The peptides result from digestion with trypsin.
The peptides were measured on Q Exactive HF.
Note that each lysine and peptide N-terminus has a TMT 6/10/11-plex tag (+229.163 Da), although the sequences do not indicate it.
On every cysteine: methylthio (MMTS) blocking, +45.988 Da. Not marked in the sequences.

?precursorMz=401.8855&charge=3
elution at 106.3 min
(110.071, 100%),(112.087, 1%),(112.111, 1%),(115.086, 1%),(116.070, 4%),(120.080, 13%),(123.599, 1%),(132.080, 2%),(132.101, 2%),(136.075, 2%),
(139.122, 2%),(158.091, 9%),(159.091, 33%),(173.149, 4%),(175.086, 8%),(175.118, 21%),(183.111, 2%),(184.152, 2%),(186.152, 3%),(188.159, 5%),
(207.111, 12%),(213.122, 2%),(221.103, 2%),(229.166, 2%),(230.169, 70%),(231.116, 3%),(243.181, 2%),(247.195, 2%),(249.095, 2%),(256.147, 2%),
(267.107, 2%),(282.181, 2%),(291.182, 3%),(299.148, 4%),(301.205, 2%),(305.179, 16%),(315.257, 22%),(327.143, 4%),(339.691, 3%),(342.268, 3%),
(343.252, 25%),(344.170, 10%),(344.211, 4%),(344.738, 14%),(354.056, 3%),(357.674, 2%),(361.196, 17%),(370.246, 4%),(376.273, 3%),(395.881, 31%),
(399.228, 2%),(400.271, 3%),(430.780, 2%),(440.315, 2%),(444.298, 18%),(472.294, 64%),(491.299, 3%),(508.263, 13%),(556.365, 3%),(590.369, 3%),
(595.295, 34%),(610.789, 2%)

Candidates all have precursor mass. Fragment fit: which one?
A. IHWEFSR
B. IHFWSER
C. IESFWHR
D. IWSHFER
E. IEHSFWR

The answer is E. Compare the matched b and y ions: 2 for A, 2 for B, 3 for C, 2 for D and 7 for E.

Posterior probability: 99%
Peak annotations: 110.071 = immonium H, 112.087 = immonium R-NH3, 120.080 = immonium F, 158.091 = y1-NH3, 159.091 = immonium W, 175.118 = y1, 230.169 = tag ion, 249.095 = int. EH-H2O, 267.107 = int. EH, 305.179 = b3 2+, 315.257 = a1, 339.691 = b4-H2O 2+, 343.252 = b1, 344.170 = y2-NH3, 357.674 = y5-H2O 2+, 361.196 = y2, 395.881 = p-H2O 3+, 444.298 = a2, 472.294 = b2, 508.263 = y3, 595.295 = y4